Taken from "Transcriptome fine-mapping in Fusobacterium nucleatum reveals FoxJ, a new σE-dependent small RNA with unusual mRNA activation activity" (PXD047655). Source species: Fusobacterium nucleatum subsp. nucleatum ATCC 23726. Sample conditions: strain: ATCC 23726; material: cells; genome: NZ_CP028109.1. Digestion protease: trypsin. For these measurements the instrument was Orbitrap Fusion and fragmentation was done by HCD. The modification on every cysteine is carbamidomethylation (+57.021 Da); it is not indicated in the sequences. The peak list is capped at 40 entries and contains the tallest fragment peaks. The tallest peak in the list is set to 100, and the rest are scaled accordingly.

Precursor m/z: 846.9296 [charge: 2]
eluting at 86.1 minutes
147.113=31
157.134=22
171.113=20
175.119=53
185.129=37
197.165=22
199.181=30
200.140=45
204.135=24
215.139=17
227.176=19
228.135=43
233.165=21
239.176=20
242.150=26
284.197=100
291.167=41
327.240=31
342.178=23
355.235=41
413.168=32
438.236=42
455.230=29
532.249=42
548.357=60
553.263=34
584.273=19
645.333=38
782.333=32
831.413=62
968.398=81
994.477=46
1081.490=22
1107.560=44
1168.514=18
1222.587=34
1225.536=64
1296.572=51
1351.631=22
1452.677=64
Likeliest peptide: LGIIAGSIGENDDFSGK 99%
Molecular formula: C73H117N19O27
Precursor error: +4.7 ppm
Source protein: Peptidase S8/S53 domain-containing protein (HMPREF0397_0100, D5RA65)
Protein positions: 176-192
Protein's organism: Fusobacterium nucleatum
Observed mass: 1691.845 Da
Stretches of unproven order: L1-G2, G9-E10, N11-D12
Assigned peaks: 147.113 -> y1+, 204.135 -> y2+, 291.167 -> y3+, 438.236 -> y4+, 553.263 -> y5+, 782.333 -> y7+, 968.398 -> y9+, 1081.490 -> y10+, 1168.514 -> y11+, 1225.536 -> y12+, 1296.572 -> y13+, 171.113 -> b2+, 284.197 -> b3+, 242.150 -> int IAG, 355.235 -> int GIIA
Probable second peptide in the scan: KITEDLYWIGANDR, 2+, precursor 847.43. Ions: 175.119 -> y1+, 532.249 -> y5+, 645.333 -> y6+, 831.413 -> y7+, 994.477 -> y8+, 1107.560 -> y9+, 1222.587 -> y10+, 1351.631 -> y11+, 1452.677 -> y12+